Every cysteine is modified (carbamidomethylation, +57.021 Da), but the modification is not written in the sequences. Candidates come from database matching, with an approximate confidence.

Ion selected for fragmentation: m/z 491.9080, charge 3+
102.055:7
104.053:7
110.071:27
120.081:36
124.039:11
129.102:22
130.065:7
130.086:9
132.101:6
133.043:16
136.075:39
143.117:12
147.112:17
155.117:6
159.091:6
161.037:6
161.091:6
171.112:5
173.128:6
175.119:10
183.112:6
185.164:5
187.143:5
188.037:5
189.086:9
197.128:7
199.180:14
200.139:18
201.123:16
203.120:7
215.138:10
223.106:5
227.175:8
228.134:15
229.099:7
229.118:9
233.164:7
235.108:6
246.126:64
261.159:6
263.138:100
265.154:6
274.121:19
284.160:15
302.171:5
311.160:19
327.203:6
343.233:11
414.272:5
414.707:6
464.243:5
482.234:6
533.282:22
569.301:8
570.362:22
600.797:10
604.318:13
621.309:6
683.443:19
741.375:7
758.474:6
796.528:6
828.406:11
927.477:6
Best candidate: CICLVSHAPNFR [very strong, 99%]
Formula: C63H100N20O17S2; Precursor mass error: +0.3 ppm; Matched intensity: 31%; Measured neutral mass: 1472.702 Da; Order not shown by the fragments: C1-I2, C3-L4, P9-F11
What each peak is:
102.055:7 (unknown)
104.053:7 (unknown)
110.071:27 (imm H)
120.081:36 (imm F)
124.039:11 (unknown)
129.102:22 (unknown)
130.065:7 (unknown)
130.086:9 (unknown)
132.101:6 (unknown)
133.043:16 (a_1)
136.075:39 (unknown)
143.117:12 (unknown)
147.112:17 (unknown)
155.117:6 (unknown)
159.091:6 (unknown)
161.037:6 (unknown)
161.091:6 (unknown)
171.112:5 (unknown)
173.128:6 (unknown)
175.119:10 (y_1)
183.112:6 (unknown)
185.164:5 (unknown)
187.143:5 (unknown)
188.037:5 (unknown)
189.086:9 (unknown)
197.128:7 (unknown)
199.180:14 (unknown)
200.139:18 (unknown)
201.123:16 (unknown)
203.120:7 (unknown)
215.138:10 (unknown)
223.106:5 (unknown)
227.175:8 (unknown)
228.134:15 (unknown)
229.099:7 (unknown)
229.118:9 (unknown)
233.164:7 (unknown)
235.108:6 (unknown)
246.126:64 (a_2)
261.159:6 (unknown)
263.138:100 (unknown)
265.154:6 (unknown)
274.121:19 (b_2)
284.160:15 (unknown)
302.171:5 (unknown)
311.160:19 (unknown)
327.203:6 (unknown)
343.233:11 (unknown)
414.272:5 (unknown)
414.707:6 (y_7^2)
464.243:5 (y_8^2)
482.234:6 (unknown)
533.282:22 (y_4)
569.301:8 (unknown)
570.362:22 (unknown)
600.797:10 (y_10^2)
604.318:13 (y_5)
621.309:6 (unknown)
683.443:19 (unknown)
741.375:7 (y_6)
758.474:6 (unknown)
796.528:6 (unknown)
828.406:11 (y_7)
927.477:6 (y_8)
Probable co-eluting peptide: TSILGVAPVK/2 at m/z 492.81, with y_1 (147.112) | b_2 (189.086) | b_3 (302.171) | y_3 (343.233) | y_4 (414.272) | y_6 (570.362) | y_7 (683.443) | y_8 (796.528)

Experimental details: Species: Arabidopsis thaliana. Sample conditions: material: anthers; time: flower stage 12-15; genotype: wild type; extract: anti-FLAG immunoprecipitation. Proteolysis was carried out with trypsin. The measurements used LTQ as the mass spectrometer and HCD for fragmentation.